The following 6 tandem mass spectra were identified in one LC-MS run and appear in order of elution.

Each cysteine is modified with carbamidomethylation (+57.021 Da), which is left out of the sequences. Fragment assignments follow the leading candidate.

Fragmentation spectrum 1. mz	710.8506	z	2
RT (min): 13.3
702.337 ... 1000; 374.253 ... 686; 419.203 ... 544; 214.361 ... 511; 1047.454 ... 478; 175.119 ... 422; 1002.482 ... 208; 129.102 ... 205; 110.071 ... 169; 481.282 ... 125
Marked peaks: 175.12 y1 +R; 374.25 y3 +KA; 1002.48 y9; 419.20 b3 +RFD; 1047.45 b9; 702.34 parent-17^2+
Possible identities: {"RFDEQAANDKAR": "fairly high"}
Matched intensity: 77% | Order not fixed by the main ion series: R1-D3, E4-D9, K10-A11

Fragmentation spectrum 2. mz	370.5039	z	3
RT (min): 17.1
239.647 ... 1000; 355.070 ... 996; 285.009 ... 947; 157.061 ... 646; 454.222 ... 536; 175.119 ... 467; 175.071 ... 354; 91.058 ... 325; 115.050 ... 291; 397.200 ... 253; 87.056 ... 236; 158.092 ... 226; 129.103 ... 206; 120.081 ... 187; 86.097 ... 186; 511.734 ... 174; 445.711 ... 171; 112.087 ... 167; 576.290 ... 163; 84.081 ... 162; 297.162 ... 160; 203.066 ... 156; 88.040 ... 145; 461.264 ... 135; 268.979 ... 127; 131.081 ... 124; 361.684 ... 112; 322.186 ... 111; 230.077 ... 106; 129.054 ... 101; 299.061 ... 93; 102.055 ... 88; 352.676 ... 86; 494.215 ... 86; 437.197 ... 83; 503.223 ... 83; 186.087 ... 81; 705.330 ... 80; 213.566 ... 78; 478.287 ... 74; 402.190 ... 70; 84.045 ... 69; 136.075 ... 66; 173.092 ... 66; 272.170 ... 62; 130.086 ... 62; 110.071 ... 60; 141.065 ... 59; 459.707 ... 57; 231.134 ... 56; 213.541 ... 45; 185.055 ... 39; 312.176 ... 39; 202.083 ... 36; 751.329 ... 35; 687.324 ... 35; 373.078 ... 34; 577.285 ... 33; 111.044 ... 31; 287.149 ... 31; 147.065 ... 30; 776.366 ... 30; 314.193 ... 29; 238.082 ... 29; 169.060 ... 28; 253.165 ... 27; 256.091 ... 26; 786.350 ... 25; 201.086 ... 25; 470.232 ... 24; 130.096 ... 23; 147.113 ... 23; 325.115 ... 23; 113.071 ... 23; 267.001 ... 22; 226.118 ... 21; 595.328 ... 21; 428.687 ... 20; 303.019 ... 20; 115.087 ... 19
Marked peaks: 175.12 y1 +R; 478.29 y3 +FR; 239.65 y3^2+; 297.16 y4^2+ +D; 361.68 y5^2+ +E; 397.20 y6^2+ +A; 454.22 y7^2+ +N; 511.73 y8^2+ +D; 203.07 b2 +SD; 158.09 y1-17; 314.19 y2-17; 461.26 y3-17; 231.13 y3-17^2+; 576.29 y4-17; 705.33 y5-17; 352.68 y5-18^2+; 776.37 y6-17; 445.71 y7-17^2+; 503.22 y8-17^2+; 185.06 b2-18; 175.07 a2; 173.09 AE-28 internal; 186.09 NA internal; 201.09 AE internal; 202.08 DN-28 internal; 230.08 DN internal; 84.05 immonium E-18; 87.06 immonium N; 88.04 immonium D; 102.06 immonium E; 112.09 immonium R-17; 120.08 immonium F
Possible identities: {"SDNAEDFRR": "high"}
Matched intensity: 50% | Protein: Dynamin N-terminal domain-containing protein (DPMN_169964, A0A9D4DVC2) | Order not fixed by the main ion series: F7-R8

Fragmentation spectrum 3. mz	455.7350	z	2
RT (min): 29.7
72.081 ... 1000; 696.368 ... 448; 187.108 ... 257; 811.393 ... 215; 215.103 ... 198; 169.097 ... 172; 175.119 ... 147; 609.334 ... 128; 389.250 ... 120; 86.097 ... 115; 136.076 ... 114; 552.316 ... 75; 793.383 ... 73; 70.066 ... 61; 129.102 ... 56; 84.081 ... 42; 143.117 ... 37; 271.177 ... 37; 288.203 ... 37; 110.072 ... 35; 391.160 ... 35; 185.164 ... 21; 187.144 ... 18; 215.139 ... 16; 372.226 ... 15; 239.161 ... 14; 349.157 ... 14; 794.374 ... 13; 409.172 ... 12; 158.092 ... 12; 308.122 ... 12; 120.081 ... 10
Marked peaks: 175.12 y1 +R; 288.20 y2 +I; 389.25 y3 +T; 552.32 y4 +Y; 609.33 y5 +G; 696.37 y6 +S; 811.39 y7 +D; 215.10 b2 +VD; 158.09 y1-17; 271.18 y2-17; 372.23 y3-17; 793.38 y7-18; 794.37 y7-17; 187.11 a2; 187.14 TI-28 internal; 215.14 TI internal; 308.12 SGY internal; 409.17 SGYT internal; 72.08 immonium V; 86.10 immonium L/I; 136.08 immonium Y
Possible identities: {"VDSGYTIR": "high"}
Matched intensity: 86% | Protein: Vinculin (DPMN_012852, A0A9D4N7T8) | Order not fixed by the main ion series: none

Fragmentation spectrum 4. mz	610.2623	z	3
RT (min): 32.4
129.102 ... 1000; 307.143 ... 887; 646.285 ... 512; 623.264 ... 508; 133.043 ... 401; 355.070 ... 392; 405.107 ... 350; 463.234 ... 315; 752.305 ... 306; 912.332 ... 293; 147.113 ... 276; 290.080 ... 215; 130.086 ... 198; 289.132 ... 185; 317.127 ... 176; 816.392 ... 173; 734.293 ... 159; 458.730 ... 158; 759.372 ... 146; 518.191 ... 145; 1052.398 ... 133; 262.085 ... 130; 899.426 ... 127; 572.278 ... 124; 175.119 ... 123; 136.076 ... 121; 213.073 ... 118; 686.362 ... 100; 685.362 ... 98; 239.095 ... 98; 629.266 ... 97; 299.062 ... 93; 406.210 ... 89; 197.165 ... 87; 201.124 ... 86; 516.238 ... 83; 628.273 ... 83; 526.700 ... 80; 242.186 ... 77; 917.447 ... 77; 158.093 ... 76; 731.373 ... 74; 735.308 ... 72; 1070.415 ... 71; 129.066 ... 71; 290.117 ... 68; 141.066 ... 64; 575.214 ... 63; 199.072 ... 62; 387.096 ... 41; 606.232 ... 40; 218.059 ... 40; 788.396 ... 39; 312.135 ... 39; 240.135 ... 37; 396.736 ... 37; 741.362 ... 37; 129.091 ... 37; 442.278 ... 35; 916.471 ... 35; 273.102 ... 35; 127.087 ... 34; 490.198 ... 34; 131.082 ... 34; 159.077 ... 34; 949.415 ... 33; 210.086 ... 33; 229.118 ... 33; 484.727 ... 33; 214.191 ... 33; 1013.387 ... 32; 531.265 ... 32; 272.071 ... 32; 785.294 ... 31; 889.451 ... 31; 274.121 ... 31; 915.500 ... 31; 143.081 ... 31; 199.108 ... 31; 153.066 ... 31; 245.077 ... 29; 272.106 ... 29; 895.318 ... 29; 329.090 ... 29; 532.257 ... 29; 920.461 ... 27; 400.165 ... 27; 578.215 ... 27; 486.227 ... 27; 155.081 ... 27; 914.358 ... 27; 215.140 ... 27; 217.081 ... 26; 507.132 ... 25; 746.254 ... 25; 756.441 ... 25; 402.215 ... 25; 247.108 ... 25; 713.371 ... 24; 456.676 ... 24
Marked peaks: 147.11 y1 +K; 307.14 y2 +C; 406.21 y3 +V; 463.23 y4 +G; 623.26 y5 +C; 312.14 y5^2+; 752.31 y6 +E; 912.33 y7 +C; 456.68 y7^2+; 1013.39 y8 +T; 1070.42 y9 +G; 242.19 b2 +KI; 402.22 b3 +C; 531.27 b4 +E; 646.29 b5 +D; 759.37 b6 +L; 816.39 b7 +G; 917.45 b8 +T; 129.10 y1-18; 130.09 y1-17; 289.13 y2-18; 290.12 y2-17; 606.23 y5-17; 734.29 y6-18; 895.32 y7-17; 1052.40 y9-18; 526.70 y9-18^2+; 785.29 y13-18^2+; 628.27 b5-18; 629.27 b5-17; 741.36 b6-18; 899.43 b8-18; 214.19 a2; 731.37 a6; 788.40 a7; 889.45 a8; 131.08 GT-28 internal; 141.07 GT-18 internal; 159.08 GT internal; 201.12 DL-28 internal; 217.08 ED-28 internal; 218.06 CG internal; 229.12 DL internal; 245.08 ED internal; 262.09 TC internal; 272.07 CE-18 internal; 274.12 IC internal; 290.08 CE internal; 317.13 CGV internal; 387.10 CED-18 internal; 405.11 CED internal; 507.13 CECG internal; 518.19 ICED internal; 133.04 immonium C(cam)
Possible identities: {"KICEDLGTCECGVCK": "high"}
Matched intensity: 74% | Protein: Integrin beta (DPMN_058426, A0A9D4HFH2) | Order not fixed by the main ion series: K1-I2

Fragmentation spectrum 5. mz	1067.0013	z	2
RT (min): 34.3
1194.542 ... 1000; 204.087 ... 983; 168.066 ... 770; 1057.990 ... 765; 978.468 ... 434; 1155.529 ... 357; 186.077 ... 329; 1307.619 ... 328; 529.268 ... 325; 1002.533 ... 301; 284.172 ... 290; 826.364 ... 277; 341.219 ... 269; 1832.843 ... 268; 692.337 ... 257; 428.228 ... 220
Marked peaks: 284.17 y2 +HK; 428.23 y4 +GS; 529.27 y5 +T; 692.34 y6 +Y; 978.47 y9 +ASQ; 1194.54 y11 +TD; 1307.62 y12 +L; 826.36 b9; 1155.53 b12 +LTD; 1057.99 parent-18^2+
Possible identities: {"TSATGGVDHLTDASQYTGSHK": "fairly high"}
Matched intensity: 59% | Order not fixed by the main ion series: T1-H9, T11-D12, A13-Q15, G18-S19, H20-K21

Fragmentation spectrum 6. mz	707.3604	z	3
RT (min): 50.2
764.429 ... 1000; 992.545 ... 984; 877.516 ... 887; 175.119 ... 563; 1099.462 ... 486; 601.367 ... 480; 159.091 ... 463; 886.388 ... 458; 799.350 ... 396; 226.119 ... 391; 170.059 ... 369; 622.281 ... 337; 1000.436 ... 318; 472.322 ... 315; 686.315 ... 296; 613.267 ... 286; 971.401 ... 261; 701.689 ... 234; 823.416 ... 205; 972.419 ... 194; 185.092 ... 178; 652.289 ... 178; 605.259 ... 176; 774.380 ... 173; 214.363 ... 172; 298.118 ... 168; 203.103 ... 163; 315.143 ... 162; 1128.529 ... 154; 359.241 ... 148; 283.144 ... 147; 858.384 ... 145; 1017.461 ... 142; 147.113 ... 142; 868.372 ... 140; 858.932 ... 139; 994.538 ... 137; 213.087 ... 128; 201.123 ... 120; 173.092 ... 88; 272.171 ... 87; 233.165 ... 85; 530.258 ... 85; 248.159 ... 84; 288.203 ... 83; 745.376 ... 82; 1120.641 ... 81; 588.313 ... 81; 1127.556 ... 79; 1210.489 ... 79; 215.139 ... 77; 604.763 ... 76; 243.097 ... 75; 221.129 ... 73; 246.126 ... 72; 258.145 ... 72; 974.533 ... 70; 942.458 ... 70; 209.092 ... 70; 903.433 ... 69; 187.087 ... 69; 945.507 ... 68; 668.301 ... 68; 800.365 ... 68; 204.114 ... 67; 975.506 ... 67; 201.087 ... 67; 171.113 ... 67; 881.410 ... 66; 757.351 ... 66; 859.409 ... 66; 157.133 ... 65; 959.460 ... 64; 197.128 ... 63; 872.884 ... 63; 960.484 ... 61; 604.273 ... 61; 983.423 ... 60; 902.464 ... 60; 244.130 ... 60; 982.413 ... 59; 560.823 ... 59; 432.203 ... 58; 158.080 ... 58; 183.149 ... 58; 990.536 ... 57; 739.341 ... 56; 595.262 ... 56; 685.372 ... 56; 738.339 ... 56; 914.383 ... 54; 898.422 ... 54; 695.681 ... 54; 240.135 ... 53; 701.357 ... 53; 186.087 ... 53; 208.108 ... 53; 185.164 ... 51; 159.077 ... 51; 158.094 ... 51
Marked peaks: 175.12 y1 +R; 288.20 y2 +L; 359.24 y3 +A; 472.32 y4 +L; 601.37 y5 +E; 764.43 y6 +Y; 877.52 y7 +L; 992.55 y8 +D; 1120.64 y9 +K; 560.82 y9^2+; 686.32 b6; 757.35 b7 +A; 886.39 b8 +E; 1000.44 b9 +N; 1128.53 b10 +K; 622.28 b11^2+ +D; 881.41 b15^2+; 158.09 y1-17; 974.53 y8-18; 975.51 y8-17; 213.09 b2-18; 668.30 b6-18; 739.34 b7-18; 868.37 b8-18; 982.41 b9-18; 613.27 b11-18^2+; 203.10 a2; 701.36 parent-18^3+; 701.69 parent-17^3+; 173.09 AE-28 internal; 201.09 AE internal; 244.13 KD internal; 983.42 b9-18 M+1
Possible identities: {"ETPRSDAENKDLYELALR": "high"}
Matched intensity: 50% | Protein: CYRIA/CYRIB Rac1 binding domain-containing protein (DPMN_115329, A0A9D4KLQ9) | Order not fixed by the main ion series: E1-D6

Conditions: Taxonomy: Dreissena polymorpha. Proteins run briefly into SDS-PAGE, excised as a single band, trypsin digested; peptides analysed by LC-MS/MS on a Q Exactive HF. The digesting enzyme was trypsin.